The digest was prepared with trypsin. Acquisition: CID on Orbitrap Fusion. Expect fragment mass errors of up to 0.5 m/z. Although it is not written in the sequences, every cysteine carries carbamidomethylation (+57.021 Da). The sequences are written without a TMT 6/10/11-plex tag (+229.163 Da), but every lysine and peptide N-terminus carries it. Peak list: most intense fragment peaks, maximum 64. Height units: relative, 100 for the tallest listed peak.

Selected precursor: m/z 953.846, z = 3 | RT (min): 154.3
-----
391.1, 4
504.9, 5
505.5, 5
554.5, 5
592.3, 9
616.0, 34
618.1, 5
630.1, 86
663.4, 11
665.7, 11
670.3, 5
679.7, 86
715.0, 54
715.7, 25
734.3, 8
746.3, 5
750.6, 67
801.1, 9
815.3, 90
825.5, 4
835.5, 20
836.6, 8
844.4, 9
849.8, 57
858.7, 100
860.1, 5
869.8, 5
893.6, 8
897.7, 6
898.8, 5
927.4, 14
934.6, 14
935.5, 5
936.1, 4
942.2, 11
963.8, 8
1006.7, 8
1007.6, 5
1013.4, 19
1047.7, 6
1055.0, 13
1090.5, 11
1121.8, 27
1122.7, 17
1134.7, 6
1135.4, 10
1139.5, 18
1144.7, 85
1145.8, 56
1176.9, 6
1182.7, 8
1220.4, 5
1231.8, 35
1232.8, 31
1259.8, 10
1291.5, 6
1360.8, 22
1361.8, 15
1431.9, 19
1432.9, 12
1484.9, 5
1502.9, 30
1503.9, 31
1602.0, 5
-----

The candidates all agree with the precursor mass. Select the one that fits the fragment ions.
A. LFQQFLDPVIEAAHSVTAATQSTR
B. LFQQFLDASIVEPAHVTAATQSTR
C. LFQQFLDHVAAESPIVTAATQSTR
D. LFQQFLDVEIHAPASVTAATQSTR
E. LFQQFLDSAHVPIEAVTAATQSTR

The answer is C. Number of matched b and y ions: 16 for A, 15 for B, 30 for C, 16 for D and 15 for E.

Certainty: 0.99
Peak annotations: 592.3 y5, 663.4 y6, 835.5 y8, 934.6 y9, 1047.7 y10, 1144.7 y11, 1231.8 y12, 1360.8 y13, 1431.9 y14, 1502.9 y15, 1602.0 y16, 927.4 y18^2+, 893.6 b5, 1006.7 b6, 1121.8 b7, 630.1 b8^2+, 679.7 b9^2+, 715.0 b10^2+, 750.6 b11^2+, 815.3 b12^2+, 858.7 b13^2+, 963.8 b15^2+, 1013.4 b16^2+, 1134.7 b19^2+, 1484.9 y15-18, 849.8 b13-18^2+, 1055.0 b17-18^2+, 1090.5 b18-18^2+, 836.6 y8 13C, 935.5 y9 13C, 1007.6 b6 13C, 1122.7 b7 13C, 1145.8 y11 13C, 1232.8 y12 13C, 1361.8 y13 13C, 1432.9 y14 13C, 1503.9 y15 13C